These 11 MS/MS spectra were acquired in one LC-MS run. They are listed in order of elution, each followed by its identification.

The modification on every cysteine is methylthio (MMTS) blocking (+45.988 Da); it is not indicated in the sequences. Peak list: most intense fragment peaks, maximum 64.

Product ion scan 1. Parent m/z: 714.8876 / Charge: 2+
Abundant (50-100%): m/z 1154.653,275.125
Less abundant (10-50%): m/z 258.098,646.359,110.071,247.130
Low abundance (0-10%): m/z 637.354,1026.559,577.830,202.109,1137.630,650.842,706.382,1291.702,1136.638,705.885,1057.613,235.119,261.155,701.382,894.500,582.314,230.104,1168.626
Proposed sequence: HHPSIRPTLEGGK
ID confidence: probable
Elemental formula: C62H101N21O18; Error: -1.9 ppm; Bond coverage: 4 of 12; Order taken from the database: P3-R6, P7-E10, G11-K13
Annotated peaks: Imm-H (110.07); int(HP) (235.12); a2 (247.13); y3 (261.16); b2 (275.13); y11^2 (577.83); y12-18^2 (637.35); y12^2 (646.36); y7 (701.38); parent-18^2 (705.89); parent-17^2 (706.38); y11-18 (1136.64); y11-17 (1137.63); y11 (1154.65); b10 (1168.63); y12 (1291.70)

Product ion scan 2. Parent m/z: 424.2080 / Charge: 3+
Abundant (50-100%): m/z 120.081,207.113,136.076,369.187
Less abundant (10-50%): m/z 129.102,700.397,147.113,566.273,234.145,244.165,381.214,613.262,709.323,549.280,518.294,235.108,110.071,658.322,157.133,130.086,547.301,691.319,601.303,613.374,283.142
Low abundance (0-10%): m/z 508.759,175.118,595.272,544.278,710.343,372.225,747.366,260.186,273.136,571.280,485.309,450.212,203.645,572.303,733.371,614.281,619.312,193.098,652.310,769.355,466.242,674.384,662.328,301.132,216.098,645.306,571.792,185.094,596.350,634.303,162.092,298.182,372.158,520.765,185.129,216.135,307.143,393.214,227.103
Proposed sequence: ETRPEGGYFSK
ID confidence: confident
Elemental formula: C56H83N15O19; Error: +2.5 ppm; Bond coverage: 8 of 10; Order taken from the database: R3-E5
Annotated peaks: Imm-F (120.08); y1-18 (129.10); y1-17 (130.09); Imm-Y (136.08); y1 (147.11); int(FS-28) (207.11); y2-18 (216.14); int(PE) (227.10); y2 (234.15); int(FS) (235.11); b3-18 (369.19); y3 (381.21); b4-18 (466.24); y9^2 (520.77); y4 (544.28); y10^2 (571.28); y5 (601.30); b6-18 (652.31); y6 (658.32); b7-18 (709.32); y7-18 (769.36)

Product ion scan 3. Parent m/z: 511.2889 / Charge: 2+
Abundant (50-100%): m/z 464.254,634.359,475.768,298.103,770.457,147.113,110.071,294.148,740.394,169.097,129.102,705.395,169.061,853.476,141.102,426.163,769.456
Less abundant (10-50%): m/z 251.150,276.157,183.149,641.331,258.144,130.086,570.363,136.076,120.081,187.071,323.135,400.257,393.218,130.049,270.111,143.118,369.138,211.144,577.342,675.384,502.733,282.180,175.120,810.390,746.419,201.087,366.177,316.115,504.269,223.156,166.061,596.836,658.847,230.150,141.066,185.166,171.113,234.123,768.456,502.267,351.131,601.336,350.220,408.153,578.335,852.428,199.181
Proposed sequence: APIVHIDEK
ID confidence: confident
Elemental formula: C46H76N12O14; Error: +2.8 ppm; Bond coverage: 7 of 8; Order taken from the database: I6-D7
Annotated peaks: Imm-H (110.07); y1-18 (129.10); y1-17 (130.09); a2 (141.10); y1 (147.11); b2 (169.10); y2-18 (258.14); y2 (276.16); b3 (282.18); int(IVH) (350.22); int(HID) (366.18); y8^2 (475.77); y4 (504.27); y5 (641.33); int(PIVHID) (675.38); y6 (740.39); b7 (746.42); y7 (853.48)

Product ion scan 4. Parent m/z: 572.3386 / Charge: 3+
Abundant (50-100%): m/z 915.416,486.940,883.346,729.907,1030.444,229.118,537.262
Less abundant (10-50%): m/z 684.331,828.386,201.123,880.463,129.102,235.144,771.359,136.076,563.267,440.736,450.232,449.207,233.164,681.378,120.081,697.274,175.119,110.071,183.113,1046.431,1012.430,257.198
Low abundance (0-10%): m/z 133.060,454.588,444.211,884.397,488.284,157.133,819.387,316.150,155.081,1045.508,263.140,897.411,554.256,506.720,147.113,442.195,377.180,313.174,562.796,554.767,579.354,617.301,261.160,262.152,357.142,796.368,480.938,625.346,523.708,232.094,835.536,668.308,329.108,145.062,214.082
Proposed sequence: KKPPGTLLPSAHAIER
ID confidence: probable
Elemental formula: C77H131N23O21; Error: +2.9 ppm; Bond coverage: 6 of 15; Order taken from the database: P4-L8, P9-A11, A13-E15
Annotated peaks: Imm-H (110.07); b2^2 (129.10); y1 (175.12); b2 (257.20); y5^2 (313.17); y8^2 (440.74); y13^3 (454.59); y14^3 (486.94); y4 (488.28); y5 (625.35); y13^2 (681.38); y14^2 (729.91); b8 (835.54); y8 (880.46)
Probable co-eluting peptide: LDSGSFSSTSR (2+), giving b2 (229.12); y2 (262.15); b3 (316.15); y4 (450.23); y5 (537.26); y6 (684.33); y7 (771.36); y8 (828.39); y9 (915.42); y10 (1030.44)

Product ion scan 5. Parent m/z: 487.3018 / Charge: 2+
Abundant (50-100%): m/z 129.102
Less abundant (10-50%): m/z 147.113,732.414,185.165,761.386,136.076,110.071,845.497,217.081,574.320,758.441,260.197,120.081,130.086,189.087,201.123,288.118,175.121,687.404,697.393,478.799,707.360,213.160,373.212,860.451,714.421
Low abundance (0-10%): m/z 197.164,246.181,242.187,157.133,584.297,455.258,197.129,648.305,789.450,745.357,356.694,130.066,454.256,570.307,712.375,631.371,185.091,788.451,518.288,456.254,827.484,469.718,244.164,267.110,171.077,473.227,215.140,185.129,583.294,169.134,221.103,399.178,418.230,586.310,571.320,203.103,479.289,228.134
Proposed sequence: KLTIEELK
ID confidence: confident
Elemental formula: C44H80N10O14; Error: +3.6 ppm; Bond coverage: 6 of 7; Order taken from the database: none
Annotated peaks: y1-18 (129.10); y1-17 (130.09); y1 (147.11); b2 (242.19); y2 (260.20); int(TIEE) (473.23); y4 (518.29); y5 (631.37); y6 (732.41); b7 (827.48); y7 (845.50)

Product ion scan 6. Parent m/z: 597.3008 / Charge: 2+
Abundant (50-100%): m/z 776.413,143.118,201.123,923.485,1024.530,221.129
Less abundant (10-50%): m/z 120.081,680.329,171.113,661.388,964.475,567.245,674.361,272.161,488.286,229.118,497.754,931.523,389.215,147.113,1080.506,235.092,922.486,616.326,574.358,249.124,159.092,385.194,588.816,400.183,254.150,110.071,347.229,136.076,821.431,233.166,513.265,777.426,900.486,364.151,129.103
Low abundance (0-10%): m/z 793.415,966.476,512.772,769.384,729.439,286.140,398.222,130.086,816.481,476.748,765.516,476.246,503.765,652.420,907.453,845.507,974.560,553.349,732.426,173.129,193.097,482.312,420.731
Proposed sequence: LCDSGELVAIK
ID confidence: probable
Elemental formula: C50H88N12O17S2; Error: +3.2 ppm; Bond coverage: 3 of 10; Order taken from the database: C2-D3, S4-I10
Annotated peaks: y1-18 (129.10); y1-17 (130.09); y1 (147.11); a2 (235.09); y8 (816.48); y10 (1080.51)
Probable co-eluting peptide: DIGNIISDAM[Oxidation]K (2+), giving b2 (229.12); b3 (286.14); b4 (400.18); b5 (513.27); y5 (567.25); y6 (680.33); y7 (793.42); y8 (907.45); y9 (964.48)

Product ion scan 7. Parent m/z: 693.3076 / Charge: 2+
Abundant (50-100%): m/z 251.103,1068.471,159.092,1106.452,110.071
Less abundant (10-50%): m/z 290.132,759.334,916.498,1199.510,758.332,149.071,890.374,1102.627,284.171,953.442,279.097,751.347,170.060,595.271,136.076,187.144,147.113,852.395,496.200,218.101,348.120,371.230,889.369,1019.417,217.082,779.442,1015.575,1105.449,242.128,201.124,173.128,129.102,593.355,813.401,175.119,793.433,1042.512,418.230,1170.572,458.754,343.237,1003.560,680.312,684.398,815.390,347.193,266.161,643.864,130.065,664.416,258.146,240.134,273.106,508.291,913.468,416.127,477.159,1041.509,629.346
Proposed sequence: WMDTTACLAAEK
ID confidence: probable
Elemental formula: C58H92N14O19S3; Error: +13.1 ppm; Bond coverage: 9 of 11; Order taken from the database: C7-L8, A10-E11
Annotated peaks: y1-18 (129.10); y1 (147.11); Imm-W (159.09); y2-18 (258.15); a2 (290.13); y3 (347.19); int(MDT) (348.12); y4 (418.23); y6 (680.31); y7 (751.35); y8 (852.40); y9 (953.44); y10 (1068.47); y11 (1199.51)
Probable co-eluting peptide: DYSEMYVTCAR (2+), giving y1 (175.12); b2 (279.10); y4 (496.20); y5 (595.27); y6 (758.33); y7 (889.37); y9 (1105.45)

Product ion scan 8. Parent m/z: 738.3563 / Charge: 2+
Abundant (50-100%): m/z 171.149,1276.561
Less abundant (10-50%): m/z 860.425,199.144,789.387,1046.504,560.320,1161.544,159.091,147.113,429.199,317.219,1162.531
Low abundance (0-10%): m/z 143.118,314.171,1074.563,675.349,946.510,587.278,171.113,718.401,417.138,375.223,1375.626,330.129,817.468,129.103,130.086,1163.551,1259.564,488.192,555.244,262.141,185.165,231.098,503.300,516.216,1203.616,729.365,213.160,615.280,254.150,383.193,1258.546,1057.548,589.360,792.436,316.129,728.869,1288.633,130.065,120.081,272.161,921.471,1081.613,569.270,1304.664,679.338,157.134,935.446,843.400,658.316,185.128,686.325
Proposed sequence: VVDDWANDGWGLK via the M+1 peak
ID confidence: probable
Elemental formula: C67H95N17O21; Bond coverage: 11 of 12; Order taken from the database: G11-L12
Annotated peaks: y1-18 (129.10); y1-17 (130.09); int(GL-28) (143.12); y1 (147.11); Imm-W (159.09); int(GL) (171.11); a2 (171.15); b2 (199.14); b3 (314.17); y3 (317.22); int(VDD) (330.13); int(DDW) (417.14); b4 (429.20); y4 (503.30); y5 (560.32); b5 (615.28); y6-17 (658.32); y6 (675.35); b6 (686.33); y7 (789.39); y8-17 (843.40); y8 (860.43); y9 (1046.50); y10 (1161.54); y11-18 (1258.55); y11 (1276.56); y12 (1375.63)

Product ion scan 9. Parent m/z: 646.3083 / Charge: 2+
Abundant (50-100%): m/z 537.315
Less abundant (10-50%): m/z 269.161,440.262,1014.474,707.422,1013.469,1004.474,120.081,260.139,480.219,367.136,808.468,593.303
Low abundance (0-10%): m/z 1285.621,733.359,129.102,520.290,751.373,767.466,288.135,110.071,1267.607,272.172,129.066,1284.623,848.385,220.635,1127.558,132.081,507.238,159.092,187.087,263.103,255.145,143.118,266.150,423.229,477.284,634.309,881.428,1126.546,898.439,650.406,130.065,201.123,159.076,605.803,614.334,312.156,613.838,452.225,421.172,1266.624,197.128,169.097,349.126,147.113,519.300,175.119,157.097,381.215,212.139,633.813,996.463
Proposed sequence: TWGVDYFFEK
ID confidence: probable
Elemental formula: C64H82N12O17; Error: +7.7 ppm; Bond coverage: 5 of 9; Order taken from the database: T1-W2, G3-V4, Y6-F7, F8-E9
Annotated peaks: Imm-F (120.08); y1-18 (129.10); y1 (147.11); Imm-W (159.09); a2 (260.14); b2 (288.14); y3 (423.23); y5 (733.36); y6 (848.39); y8 (1004.47)
Probable co-eluting peptide: DNHLLGTFDLTGIPPAPR (3+), giving y1 (175.12); y2 (272.17); b3 (367.14); y4 (440.26); b4 (480.22); y5 (537.32); b5 (593.30); y7 (707.42); b7 (751.37); y8 (808.47); b8 (898.44); b9 (1013.47); b12 (1284.62)

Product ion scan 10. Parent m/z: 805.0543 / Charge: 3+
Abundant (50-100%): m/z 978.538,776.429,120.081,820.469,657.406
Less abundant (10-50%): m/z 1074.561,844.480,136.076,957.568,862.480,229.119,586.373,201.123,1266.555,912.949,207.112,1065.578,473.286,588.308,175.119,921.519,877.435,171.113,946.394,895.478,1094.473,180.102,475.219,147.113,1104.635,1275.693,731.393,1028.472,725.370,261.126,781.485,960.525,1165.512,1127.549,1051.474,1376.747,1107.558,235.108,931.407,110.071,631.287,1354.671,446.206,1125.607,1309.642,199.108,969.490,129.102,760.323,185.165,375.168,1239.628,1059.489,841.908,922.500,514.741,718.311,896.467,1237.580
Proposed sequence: IM[Oxidation]NAGQEEGIDNFGTYALNALR
ID confidence: confident
Elemental formula: C103H161N29O36S; Error: +1.3 ppm; Bond coverage: 16 of 21; Order taken from the database: I1-M2, G5-Q6, E8-G9, N19-L21
Annotated peaks: Imm-F (120.08); Imm-Y (136.08); y1 (175.12); b2 (261.13); b3 (375.17); b4 (446.21); y4 (473.29); y5 (586.37); b6 (631.29); y6 (657.41); y13-18^2 (725.37); b7 (760.32); y7 (820.47); y8 (921.52); b9 (946.39); y9-18 (960.53); y9 (978.54); b10 (1059.49); y10 (1125.61); y11 (1239.63); y12 (1354.67)

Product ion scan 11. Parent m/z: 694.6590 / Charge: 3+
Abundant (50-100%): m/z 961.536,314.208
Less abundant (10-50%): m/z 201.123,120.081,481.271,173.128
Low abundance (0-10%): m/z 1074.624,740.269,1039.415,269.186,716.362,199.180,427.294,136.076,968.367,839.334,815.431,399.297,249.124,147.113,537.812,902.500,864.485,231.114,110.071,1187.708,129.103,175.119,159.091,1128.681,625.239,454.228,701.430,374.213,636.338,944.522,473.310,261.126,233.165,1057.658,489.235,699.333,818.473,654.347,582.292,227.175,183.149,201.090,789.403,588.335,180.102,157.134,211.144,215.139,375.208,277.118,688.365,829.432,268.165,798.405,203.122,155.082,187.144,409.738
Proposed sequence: EFPGLADVTIAEVDCTAER
ID confidence: probable
Elemental formula: C88H140N22O32S2; Error: +5.1 ppm; Bond coverage: 7 of 18; Order taken from the database: E1-F2, P3-I10, C15-E18
Annotated peaks: Imm-F (120.08); y1 (175.12); a2 (249.12); b2 (277.12); y5 (625.24); y6 (740.27); y7 (839.33); y8 (968.37); y9 (1039.42)

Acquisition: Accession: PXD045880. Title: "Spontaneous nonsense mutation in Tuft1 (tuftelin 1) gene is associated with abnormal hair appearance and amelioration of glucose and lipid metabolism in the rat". Material from Rattus norvegicus was analysed. The study asks how a spontaneous nonsense mutation in the Tuft1 gene, found in the BXH6 recombinant inbred rat strain, affects glucose and lipid metabolism. Liver proteomes of four wild-type and four Tuft1 mutant BXH6 rats were compared by label-free DDA proteomics. Sample conditions: strain: BXH6 recombinant inbred; material: liver; genotype: wild type. The sample was digested using trypsin. Acquisition details: instrument Orbitrap Exploris 480, fragmentation HCD.